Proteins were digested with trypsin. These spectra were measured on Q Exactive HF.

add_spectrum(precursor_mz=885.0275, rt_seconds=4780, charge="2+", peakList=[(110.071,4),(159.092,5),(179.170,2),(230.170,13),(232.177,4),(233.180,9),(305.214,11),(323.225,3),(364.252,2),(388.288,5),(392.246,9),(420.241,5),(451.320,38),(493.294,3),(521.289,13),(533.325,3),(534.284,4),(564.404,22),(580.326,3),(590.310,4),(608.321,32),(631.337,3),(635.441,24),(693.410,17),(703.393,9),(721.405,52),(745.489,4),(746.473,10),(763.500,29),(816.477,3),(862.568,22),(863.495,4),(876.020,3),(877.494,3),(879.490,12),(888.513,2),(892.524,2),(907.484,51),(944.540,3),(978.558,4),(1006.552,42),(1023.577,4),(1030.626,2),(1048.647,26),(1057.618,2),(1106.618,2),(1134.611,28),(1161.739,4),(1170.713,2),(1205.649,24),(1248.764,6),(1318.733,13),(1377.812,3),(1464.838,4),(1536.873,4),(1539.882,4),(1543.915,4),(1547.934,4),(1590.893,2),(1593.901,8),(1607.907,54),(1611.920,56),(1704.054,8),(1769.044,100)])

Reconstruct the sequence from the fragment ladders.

Neutral precursor mass: 1768.040 Da, from m/z 885.0275 at charge 2+.

y fragments, read from the C-terminus, starting with one water and one proton (19.018):
y1 451.320: +432.302 = K(+304.21)
y2 564.404: +113.084 = L/I
y3 635.441: +71.037 = A
y4 763.500: +128.059 = Q
y5 862.568: +99.068 = V
y6 1048.647: +186.079 = W
y7 1161.739: +113.092 = L/I
y8 1248.764: +87.025 = S
y9 1377.812: +129.048 = E
From the final y ion to the full peptide (MH+): 391.24 = S with the terminal +304.21

From the N-terminus, the b series, with one proton (1.007) as its origin:
b1 392.246: +391.239 = S with the terminal +304.21
b2 521.289: +129.043 = E
b3 608.321: +87.032 = S
b4 721.405: +113.084 = L/I
b5 907.484: +186.079 = W
b6 1006.552: +99.068 = V
b7 1134.611: +128.059 = Q
b8 1205.649: +71.038 = A
b9 1318.733: +113.084 = L/I
From: last b ion; to: whole peptide (MH+ - H2O); difference: 432.30 = K(+304.21)

Sequence matched: [TMTpro]-SESIWVQALK[TMTpro] (theoretical mass 1768.038 Da). These steps cannot tell L from I.

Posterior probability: 99%
Matched peaks: 451.320 = y1; 564.404 = y2; 635.441 = y3; 763.500 = y4; 862.568 = y5; 1048.647 = y6; 1161.739 = y7; 1248.764 = y8; 1377.812 = y9; 392.246 = b1; 521.289 = b2; 608.321 = b3; 721.405 = b4; 907.484 = b5; 1006.552 = b6; 1134.611 = b7; 1205.649 = b8; 1318.733 = b9; 745.489 = y4-H2O; 746.473 = y4-NH3; 590.310 = b3-H2O; 703.393 = b4-H2O; 364.252 = a1; 493.294 = a2; 580.326 = a3; 693.410 = a4; 879.490 = a5; 978.558 = a6; 1106.618 = a7; 876.020 = parent-H2O++; 1769.044 = parent; 159.092 = imm W; 305.214 = cleaved tag